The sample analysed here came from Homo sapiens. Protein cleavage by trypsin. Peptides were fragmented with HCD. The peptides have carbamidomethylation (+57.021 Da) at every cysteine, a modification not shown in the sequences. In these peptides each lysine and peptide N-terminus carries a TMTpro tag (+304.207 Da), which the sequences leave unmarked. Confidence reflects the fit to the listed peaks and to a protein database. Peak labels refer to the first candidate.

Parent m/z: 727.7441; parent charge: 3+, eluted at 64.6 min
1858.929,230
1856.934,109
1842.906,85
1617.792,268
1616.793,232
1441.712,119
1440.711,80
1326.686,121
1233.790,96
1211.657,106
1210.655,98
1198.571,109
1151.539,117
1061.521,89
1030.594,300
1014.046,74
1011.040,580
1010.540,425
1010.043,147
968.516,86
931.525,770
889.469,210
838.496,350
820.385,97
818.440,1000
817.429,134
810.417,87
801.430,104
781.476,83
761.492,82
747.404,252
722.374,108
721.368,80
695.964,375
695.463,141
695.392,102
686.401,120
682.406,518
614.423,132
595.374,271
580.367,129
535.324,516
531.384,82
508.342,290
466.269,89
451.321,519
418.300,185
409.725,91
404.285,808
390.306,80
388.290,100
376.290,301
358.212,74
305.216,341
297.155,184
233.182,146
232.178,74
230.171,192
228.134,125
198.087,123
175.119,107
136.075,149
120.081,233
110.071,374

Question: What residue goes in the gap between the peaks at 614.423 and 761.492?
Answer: Observed 147.069, residue mass 147.068, matched to phenylalanine (F).

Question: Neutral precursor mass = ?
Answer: Neutral mass = 3 × (m/z − 1.00728) = 2180.210 Da.

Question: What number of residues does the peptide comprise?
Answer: 13 residues.

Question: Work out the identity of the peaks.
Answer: 120.081 = imm F; 305.216 = intact tag; 358.212 = internal-PLF; 376.290 = a1; 404.285 = b1; 451.321 = y1; 580.367 = y2; 614.423 = b3; 686.401 = b9++; 695.392 = y3; 761.492 = b4; 801.430 = b11++; 810.417 = y4; 889.469 = y12++; 1151.539 = y7

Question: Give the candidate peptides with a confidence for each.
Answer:
1. VPLFIRPEDDDEK (confidence 90%)

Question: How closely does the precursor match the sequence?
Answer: We calculate m/z 727.7398, so the error is +6.0 ppm.

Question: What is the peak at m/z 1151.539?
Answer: Peak m/z 1151.539 -> y7: the last 7 residues (PEDDDEK), charge 1+.

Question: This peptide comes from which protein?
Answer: Integrin beta-4 (ITGB4, P16144), residues 946 to 958.